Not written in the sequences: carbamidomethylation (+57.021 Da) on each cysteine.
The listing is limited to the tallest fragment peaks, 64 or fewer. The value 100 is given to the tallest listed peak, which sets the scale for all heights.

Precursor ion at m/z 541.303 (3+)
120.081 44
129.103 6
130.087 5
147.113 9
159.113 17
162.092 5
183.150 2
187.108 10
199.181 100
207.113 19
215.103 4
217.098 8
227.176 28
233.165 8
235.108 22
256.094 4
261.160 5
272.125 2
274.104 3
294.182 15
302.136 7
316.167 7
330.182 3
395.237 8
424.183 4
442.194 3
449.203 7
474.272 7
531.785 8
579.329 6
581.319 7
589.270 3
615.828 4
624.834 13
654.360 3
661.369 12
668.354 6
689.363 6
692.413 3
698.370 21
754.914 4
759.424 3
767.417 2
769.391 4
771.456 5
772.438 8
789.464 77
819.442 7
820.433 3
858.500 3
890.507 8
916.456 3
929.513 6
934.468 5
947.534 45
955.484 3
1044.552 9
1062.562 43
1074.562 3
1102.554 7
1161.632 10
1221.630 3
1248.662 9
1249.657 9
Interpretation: IIFSVDGTPIREFK [0.99]
Precursor neutral mass: 1620.887 Da
Residues the ladder does not order: R11-E12
Interpreted peaks:
* 147.113 = y1
* 294.182 = y2
* 579.329 = y4
* 692.413 = y5
* 789.464 = y6
* 395.237 = y6 2+
* 890.507 = y7
* 947.534 = y8
* 474.272 = y8 2+
* 1062.562 = y9
* 531.785 = y9 2+
* 1161.632 = y10
* 581.319 = y10 2+
* 1248.662 = y11
* 624.834 = y11 2+
* 698.370 = y12 2+
* 754.914 = y13 2+
* 227.176 = b2
* 129.103 = y1-H2O
* 130.087 = y1-NH3
* 771.456 = y6-H2O
* 772.438 = y6-NH3
* 1044.552 = y9-H2O
* 615.828 = y11-H2O 2+
* 689.363 = y12-H2O 2+
* 199.181 = a2
* 159.113 = int SV-CO
* 187.108 = int SV
* 207.113 = int FS-CO
* 215.103 = int VD
* 217.098 = int FS-H2O
* 233.165 = int IF-CO
* 235.108 = int FS
* 256.094 = int DGT-H2O
* 261.160 = int IF
* 272.125 = int VDG
* 274.104 = int DGT
* 302.136 = int SVD
* 449.203 = int FSVD
* 120.081 = imm F
* 1249.657 = y11 isotope

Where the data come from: Conditions of this sample: organism: Arabidopsis thaliana; strain: Columbia; material: submerged culture medium; genotype: wild type; medium: B5 liquid medium with 1% sucrose; extract: Lys-C/trypsin digest. Protease: trypsin. MS2 spectra: HCD, acquired on Q Exactive.